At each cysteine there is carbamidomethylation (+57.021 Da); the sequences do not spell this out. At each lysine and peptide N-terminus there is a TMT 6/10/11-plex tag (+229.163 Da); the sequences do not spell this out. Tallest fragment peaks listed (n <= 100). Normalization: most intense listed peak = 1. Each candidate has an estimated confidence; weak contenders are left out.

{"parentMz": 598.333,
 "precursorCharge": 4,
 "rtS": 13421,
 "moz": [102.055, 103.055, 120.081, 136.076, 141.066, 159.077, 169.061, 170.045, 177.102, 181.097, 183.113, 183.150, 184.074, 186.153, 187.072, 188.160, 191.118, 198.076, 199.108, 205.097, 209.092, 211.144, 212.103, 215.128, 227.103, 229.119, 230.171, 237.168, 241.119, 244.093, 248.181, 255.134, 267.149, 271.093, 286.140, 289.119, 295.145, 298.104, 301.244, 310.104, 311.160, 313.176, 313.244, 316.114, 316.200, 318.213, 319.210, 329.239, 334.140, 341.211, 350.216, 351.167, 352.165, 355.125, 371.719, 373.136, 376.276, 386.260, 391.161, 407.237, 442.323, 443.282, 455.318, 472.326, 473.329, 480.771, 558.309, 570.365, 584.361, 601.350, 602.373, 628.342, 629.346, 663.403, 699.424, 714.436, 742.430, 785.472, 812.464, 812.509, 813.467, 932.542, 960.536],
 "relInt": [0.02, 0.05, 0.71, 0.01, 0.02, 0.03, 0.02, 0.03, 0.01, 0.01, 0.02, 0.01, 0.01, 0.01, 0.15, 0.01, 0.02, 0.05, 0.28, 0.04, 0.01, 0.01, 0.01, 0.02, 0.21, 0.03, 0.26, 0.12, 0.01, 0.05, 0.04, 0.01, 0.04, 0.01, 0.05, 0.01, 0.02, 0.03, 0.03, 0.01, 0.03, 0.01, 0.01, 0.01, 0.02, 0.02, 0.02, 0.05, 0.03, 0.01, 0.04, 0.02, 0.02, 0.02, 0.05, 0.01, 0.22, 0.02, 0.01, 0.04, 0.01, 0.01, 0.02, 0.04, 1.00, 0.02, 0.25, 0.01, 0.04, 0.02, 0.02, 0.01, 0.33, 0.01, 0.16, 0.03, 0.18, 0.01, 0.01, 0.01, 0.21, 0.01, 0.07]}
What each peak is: 376.276 (y1), 473.329 (y2), 237.168 (y2²⁺), 602.373 (y3), 699.424 (y4), 350.216 (y4²⁺), 812.509 (y5), 329.239 (b1), 386.260 (b2), 443.282 (b3), 558.309 (b4), 629.346 (b5), 742.430 (b6), 813.467 (b7), 960.536 (b8), 455.318 (y2-H2O), 584.361 (y3-H2O), 341.211 (y4-H2O²⁺), 301.244 (a1), 601.350 (a5), 714.436 (a6), 785.472 (a7), 932.542 (a8), 159.077 (int(DA-CO)), 177.102 (int(FG-CO)), 183.150 (int(LP-CO)), 187.072 (int(DA)), 199.108 (int(PE-CO)), 205.097 (int(FG)), 209.092 (int(PE-H2O)), 211.144 (int(LP)), 227.103 (int(PE)), 229.119 (int(EV)), 244.093 (int(GDA)), 267.149 (int(FF-CO)), 286.140 (int(GEV)), 295.145 (int(FF)), 298.104 (int(EGE-H2O)), 316.114 (int(EGE)), 334.140 (int(FGE)), 352.165 (int(FFG)), 373.136 (int(GEGE)), 391.161 (int(FGEG)), 102.055 (Imm-E), 120.081 (Imm-F), 230.171 (intact tag)
Best match: VGGDALAFFGEGEVLPEPK - 0.99
Modifications: only the fixed ones
Molecular formula: C105[13C]8H174N22[15N]2O32
Calculated mass: 2389.2935 Da
Intensity explained: 87%
Bond coverage: 13 of 18
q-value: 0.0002
Measured neutral mass: 2389.303 Da
Order not fixed by the main ion series: F9-V14

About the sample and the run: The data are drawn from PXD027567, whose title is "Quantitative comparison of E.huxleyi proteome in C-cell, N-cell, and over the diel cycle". Sample organism: Emiliania huxleyi. Digestion was done with trypsin. The instrument was Q Exactive HF, and the fragmentation method was HCD.